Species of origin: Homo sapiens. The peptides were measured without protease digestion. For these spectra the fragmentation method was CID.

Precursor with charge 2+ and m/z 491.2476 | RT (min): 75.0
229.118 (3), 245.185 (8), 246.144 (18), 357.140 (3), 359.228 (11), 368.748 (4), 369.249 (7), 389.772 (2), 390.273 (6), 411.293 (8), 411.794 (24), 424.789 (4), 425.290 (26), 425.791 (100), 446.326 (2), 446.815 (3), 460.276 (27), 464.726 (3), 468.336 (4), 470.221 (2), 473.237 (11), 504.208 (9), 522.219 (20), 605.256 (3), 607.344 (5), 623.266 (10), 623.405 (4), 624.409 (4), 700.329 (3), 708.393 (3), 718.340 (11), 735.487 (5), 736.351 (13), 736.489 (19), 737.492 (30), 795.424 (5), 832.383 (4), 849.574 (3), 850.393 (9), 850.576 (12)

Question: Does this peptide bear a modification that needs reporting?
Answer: No modifications to list.

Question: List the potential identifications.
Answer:
1. DASTFTINI (prob. 99%)

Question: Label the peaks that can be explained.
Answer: 229.12 y2-NH3+, 246.14 y2+, 357.14 b4-H2O+, 359.23 y3+, 460.28 y4+, 504.21 b5-H2O+, 522.22 b5+, 605.26 b6-H2O+, 607.34 y5+, 623.27 b6+, 708.39 y6+, 718.34 b7-H2O+, 736.35 b7+, 795.42 y7+, 832.38 b8-H2O+, 850.39 b8+

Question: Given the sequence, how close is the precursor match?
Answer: With a calculated m/z of 491.2480, the error comes to -0.8 ppm.